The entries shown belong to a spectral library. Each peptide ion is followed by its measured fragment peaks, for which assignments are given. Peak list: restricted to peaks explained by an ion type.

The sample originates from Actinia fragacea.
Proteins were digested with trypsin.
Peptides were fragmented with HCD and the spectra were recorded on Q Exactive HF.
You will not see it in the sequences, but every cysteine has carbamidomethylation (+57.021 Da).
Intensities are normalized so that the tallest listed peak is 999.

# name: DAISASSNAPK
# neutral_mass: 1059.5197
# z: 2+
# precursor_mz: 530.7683
m/z,intensity,ion
129.103,846,y1-H2O+
130.087,236,y1-NH3+
147.113,413,y1+
159.077,422,a2+
169.061,62,b2-H2O+
187.072,630,b2+
226.155,85,y2-H2O+
244.166,389,y2+
272.160,63,a3+
300.156,142,b3+
315.203,139,y3+
369.177,56,b4-H2O+
516.278,85,y5+
603.310,240,y6+
674.347,274,y7+
743.366,62,y8-H2O+
744.355,61,y8-NH3+
761.379,999,y8+
874.462,89,y9+
$$$$
Chance of being right: 0.99

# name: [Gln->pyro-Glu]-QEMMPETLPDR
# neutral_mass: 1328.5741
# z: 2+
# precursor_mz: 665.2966
m/z,intensity,ion
101.072,25,imm Q
102.055,28,imm E
104.053,389,imm M
158.093,18,y1-NH3+
175.119,186,y1+
187.144,19,internal-TL-CO
197.129,34,internal-TL-H2O
199.108,72,internal-PE-CO
203.103,12,internal-ET-CO
213.087,26,a2+
215.139,82,internal-TL
227.103,123,internal-PE
231.098,18,internal-ET
241.082,21,b2+
290.146,14,y2+
310.140,122,internal-PET-H2O
328.150,82,internal-PET
344.128,51,a3+
370.172,55,y3-NH3+
372.122,583,b3+
387.199,304,y3+
405.211,60,y7-H2O++
414.217,236,y7++
441.234,18,internal-PETL
479.737,15,y8++
500.283,93,y4+
503.163,17,b4+
601.330,238,y5+
712.365,20,y6-H2O+
730.372,94,y6+
809.414,32,y7-H2O+
810.402,22,y7-NH3+
827.425,999,y7+
958.469,25,y8+
$$$$
Chance of being right: 0.99

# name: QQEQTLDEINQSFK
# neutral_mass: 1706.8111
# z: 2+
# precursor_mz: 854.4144
m/z,intensity,ion
101.072,270,a1+
102.055,64,imm E
120.081,143,imm F
129.103,745,y1-H2O+
130.087,104,y1-NH3+
147.113,294,y1+
212.103,200,internal-QT-H2O
229.130,58,a2+
230.114,57,internal-QT
239.114,283,b2-H2O+
240.098,817,b2-NH3+
243.109,77,internal-NQ
245.077,57,internal-DE
257.125,280,b2+
258.109,171,internal-QE
294.182,227,y2+
357.177,92,internal-EIN
368.157,231,b3-H2O+
369.140,359,b3-NH3+
381.213,359,y3+
386.168,219,b3+
492.243,99,y4-NH3+
496.214,146,b4-H2O+
497.198,100,b4-NH3+
509.273,160,y4+
598.246,242,b5-NH3+
606.289,103,y5-NH3+
623.315,530,y5+
710.344,67,b6-H2O+
736.398,289,y6+
825.375,103,b7-H2O+
845.407,999,precursor-H2O++
847.428,57,y7-H2O+
865.441,360,y7+
954.411,110,b8-H2O+
963.437,100,y8-NH3+
980.468,820,y8+
1067.495,69,b9-H2O+
1068.497,73,b9-H2O+ isotope
1093.552,517,y9+
1177.577,74,y10-NH3+
1181.537,56,b10-H2O+
1194.598,590,y10+
1305.633,176,y11-NH3+
1322.662,137,y11+
1396.625,55,b12-H2O+
1433.679,56,y12-H2O+
1434.679,78,y12-NH3+
1451.697,275,y12+
$$$$
Chance of being right: 0.99

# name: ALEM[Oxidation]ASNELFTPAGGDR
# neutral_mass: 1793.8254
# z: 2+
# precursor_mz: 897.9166
m/z,intensity,ion
120.081,91,imm F
157.134,271,a2+
175.119,262,y1+
185.129,343,b2+
216.098,71,internal-NE-CO
226.119,95,internal-PAG
244.094,60,internal-NE
259.076,155,internal-EM[Oxidation]-H2O
277.085,134,internal-EM[Oxidation]
314.171,154,b3+
330.111,93,internal-EM[Oxidation]A-H2O
348.123,70,internal-EM[Oxidation]A
404.189,112,y4+
461.206,235,b4+
468.248,87,b5-CH4SO+
572.279,999,y6+
619.279,94,b6+
673.327,595,y7+
820.395,617,y8+
862.355,100,b8+
933.480,493,y9+
1062.519,276,y10+
1176.561,332,y11+
1263.600,533,y12+
1334.641,300,y13+
$$$$
Chance of being right: 0.90